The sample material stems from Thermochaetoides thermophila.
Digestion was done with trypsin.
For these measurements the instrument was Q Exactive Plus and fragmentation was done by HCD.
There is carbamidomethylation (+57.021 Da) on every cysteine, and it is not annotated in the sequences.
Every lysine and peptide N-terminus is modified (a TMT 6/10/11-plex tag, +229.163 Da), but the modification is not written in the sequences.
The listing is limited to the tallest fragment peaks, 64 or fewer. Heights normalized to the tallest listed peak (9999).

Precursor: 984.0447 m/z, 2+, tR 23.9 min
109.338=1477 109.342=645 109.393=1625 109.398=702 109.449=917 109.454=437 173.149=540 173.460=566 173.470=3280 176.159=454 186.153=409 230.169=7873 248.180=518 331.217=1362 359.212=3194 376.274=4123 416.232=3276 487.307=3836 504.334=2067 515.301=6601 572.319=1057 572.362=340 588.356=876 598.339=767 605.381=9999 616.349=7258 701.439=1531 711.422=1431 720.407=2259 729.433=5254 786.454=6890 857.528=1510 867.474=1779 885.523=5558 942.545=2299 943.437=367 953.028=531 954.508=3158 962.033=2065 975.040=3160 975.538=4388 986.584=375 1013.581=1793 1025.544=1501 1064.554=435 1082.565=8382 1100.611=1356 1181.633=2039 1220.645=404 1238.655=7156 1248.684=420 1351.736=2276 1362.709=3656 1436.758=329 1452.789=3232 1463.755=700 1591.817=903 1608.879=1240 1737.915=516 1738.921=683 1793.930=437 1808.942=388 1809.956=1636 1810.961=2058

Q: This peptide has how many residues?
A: Residues: 15.

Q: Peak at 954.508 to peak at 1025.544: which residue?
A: Measured gap 71.036 versus residue mass 71.037: a match to alanine (A).

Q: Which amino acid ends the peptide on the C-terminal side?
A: Lysine, symbol K.

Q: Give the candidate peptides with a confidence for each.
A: EGVTLGVGASFDTQK (secure)

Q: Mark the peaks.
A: 605.38 -> y3, 1082.57 -> y8, 230.17 -> tag ion, 616.35 -> b4, 1238.66 -> y10, 786.45 -> b6, 515.30 -> b3, 885.52 -> b7, 729.43 -> b5, 975.54 -> precursor-NH3++, 376.27 -> y1, 487.31 -> a3, 1362.71 -> b12, 416.23 -> b2, 1452.79 -> y12, 359.21 -> b1, 975.04 -> precursor-H2O++, 954.51 -> y6, 942.55 -> b8, 1351.74 -> y11, 720.41 -> y4, 504.33 -> y2, 1181.63 -> y9, 1013.58 -> b9, 867.47 -> y5, 701.44 -> a5, 857.53 -> a7, 1025.54 -> y7, 711.42 -> b5-H2O, 331.22 -> a1, 1100.61 -> b10, 1608.88 -> y14, 1591.82 -> b14, 588.36 -> y3-NH3, 598.34 -> b4-H2O, 1463.76 -> b13, 1064.55 -> y8-H2O, 1220.65 -> y10-H2O

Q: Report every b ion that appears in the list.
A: b1, b2, b3, b4, b5, b6, b7, b8, b9, b10, b12, b13 and b14.

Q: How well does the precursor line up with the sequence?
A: The calculated m/z equals 984.0461; accordingly, the error equals -1.5 ppm.